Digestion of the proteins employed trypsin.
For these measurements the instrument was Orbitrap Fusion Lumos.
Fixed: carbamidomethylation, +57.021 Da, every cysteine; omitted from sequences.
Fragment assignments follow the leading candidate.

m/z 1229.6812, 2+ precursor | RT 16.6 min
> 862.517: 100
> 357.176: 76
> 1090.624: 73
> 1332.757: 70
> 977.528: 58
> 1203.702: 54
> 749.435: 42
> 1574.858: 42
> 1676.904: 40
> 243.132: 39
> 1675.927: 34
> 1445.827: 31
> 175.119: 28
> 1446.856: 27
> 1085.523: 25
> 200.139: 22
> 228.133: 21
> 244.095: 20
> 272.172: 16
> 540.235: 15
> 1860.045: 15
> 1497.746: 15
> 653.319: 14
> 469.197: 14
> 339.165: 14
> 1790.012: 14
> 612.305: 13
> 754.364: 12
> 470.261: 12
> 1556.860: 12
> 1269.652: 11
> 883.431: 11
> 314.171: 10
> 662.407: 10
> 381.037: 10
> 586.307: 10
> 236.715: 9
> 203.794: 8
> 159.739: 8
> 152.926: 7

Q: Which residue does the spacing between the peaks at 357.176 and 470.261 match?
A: The spacing comes out at 113.085. That corresponds to leucine or isoleucine (L/I), residue mass 113.084.

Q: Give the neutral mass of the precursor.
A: 2457.348 Da, where the mass equals 2 times (m/z − 1.00728).

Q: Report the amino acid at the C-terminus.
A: Arginine, i.e. R.

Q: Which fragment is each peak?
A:
* 175.119 = y1
* 662.407 = y5
* 749.435 = y6
* 862.517 = y7
* 977.528 = y8
* 1090.624 = y9
* 1203.702 = y10
* 1332.757 = y11
* 1445.827 = y12
* 1574.858 = y13
* 1675.927 = y14
* 1860.045 = y16
* 243.132 = b2
* 357.176 = b3
* 470.261 = b4
* 1556.860 = y13-H2O
* 339.165 = b3-H2O
* 653.319 = b6-NH3
* 200.139 = internal NL-CO
* 228.133 = internal NL
* 314.171 = internal LEA

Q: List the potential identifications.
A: IENLEALTELEILDISFNLLR
Posterior probability: 0.99
Close rivals: n/a

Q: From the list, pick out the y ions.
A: y1, y5, y6, y7, y8, y9, y10, y11, y12, y13, y14 and y16.

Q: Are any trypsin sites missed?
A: The peptide contains none.

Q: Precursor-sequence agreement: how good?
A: Against the calculated m/z of 1229.6756, the error is +4.6 ppm.